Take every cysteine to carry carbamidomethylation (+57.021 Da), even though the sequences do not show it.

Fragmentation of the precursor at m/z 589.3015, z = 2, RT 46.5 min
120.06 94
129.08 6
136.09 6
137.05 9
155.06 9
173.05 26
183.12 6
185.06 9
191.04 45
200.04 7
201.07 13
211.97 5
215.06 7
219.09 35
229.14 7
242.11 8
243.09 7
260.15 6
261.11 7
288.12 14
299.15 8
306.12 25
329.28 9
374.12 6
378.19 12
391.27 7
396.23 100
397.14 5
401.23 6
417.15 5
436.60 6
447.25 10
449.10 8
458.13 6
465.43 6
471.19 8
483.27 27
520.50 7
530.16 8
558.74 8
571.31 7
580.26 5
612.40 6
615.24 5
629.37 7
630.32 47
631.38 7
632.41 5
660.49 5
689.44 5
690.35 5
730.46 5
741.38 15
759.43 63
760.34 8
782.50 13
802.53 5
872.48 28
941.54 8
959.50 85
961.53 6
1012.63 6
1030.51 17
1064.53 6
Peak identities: 137.05: y(1)-H2O, 155.06: y(1), 191.04: a(2), 201.07: b(2)-H2O, 219.09: b(2), 242.11: y(2), 288.12: b(3)-H2O, 299.15: y(3), 306.12: b(3), 378.19: y(4)-H2O, 391.27: a(4), 396.23: y(4), 397.14: y(4) iso1, 401.23: b(4)-H2O, 471.19: y(9)-H2O²⁺, 483.27: y(5), 530.16: b(5)-H2O, 580.26: precursor-H2O²⁺, 612.40: y(6)-H2O, 630.32: y(6), 631.38: y(6) iso1, 741.38: y(7)-H2O, 759.43: y(7), 760.34: y(7) iso1, 782.50: b(7), 872.48: y(8), 941.54: y(9)-H2O, 959.50: y(9), 1030.51: y(10)
Candidate sequences:
  FASLEFSPGSK(+8) 0.99
PTMs: a heavy SILAC label on K11
Theoretical neutral mass: 1176.5906 Da
Cleavages seen: 10 of 10
Organism: Homo sapiens
Observed mass: 1176.588 Da
Stretches of unproven order: none

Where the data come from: The specimen is from Homo sapiens. Sample conditions: strain: HEK293 Flp-In T-REx; material: whole cell lysate; medium: SILAC DMEM high glucose with 10% dialyzed FBS; time: 72 h after siRNA transfection; silac mix: TRABD siRNA versus non-targeting siRNA. Proteins were subjected to digestion with trypsin. Fragment spectra were generated by HCD and measured on Orbitrap Ascend. The fragment scans are low resolution (about ±0.5 m/z).